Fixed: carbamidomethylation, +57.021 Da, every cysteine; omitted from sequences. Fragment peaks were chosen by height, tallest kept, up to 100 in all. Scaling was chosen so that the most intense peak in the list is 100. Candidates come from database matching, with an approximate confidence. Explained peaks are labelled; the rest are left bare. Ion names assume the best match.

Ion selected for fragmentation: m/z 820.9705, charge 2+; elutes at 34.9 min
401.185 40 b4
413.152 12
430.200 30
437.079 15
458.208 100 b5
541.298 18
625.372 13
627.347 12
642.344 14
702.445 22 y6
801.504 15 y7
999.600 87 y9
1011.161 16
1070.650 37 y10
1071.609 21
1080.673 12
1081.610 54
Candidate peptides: {"(pyro)-QAFAGLAPTVLESLLK": "fairly confident"}
Formula: C77H125N17O22
Precursor error: +4.8 ppm
Bond coverage: 6 of 15
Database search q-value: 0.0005
Measured neutral mass: 1639.926 Da

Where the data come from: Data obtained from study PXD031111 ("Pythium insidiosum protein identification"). Taxon: Pythium sp. PV So7. Sample details: strain: Pi-S; material: cell-free culture filtrate; medium: Sabouraud dextrose broth; time: 7 days; treatment: 37 °C (body temperature). Proteins were digested with trypsin. Source instrument: Bruker Daltonics micrOTOF series.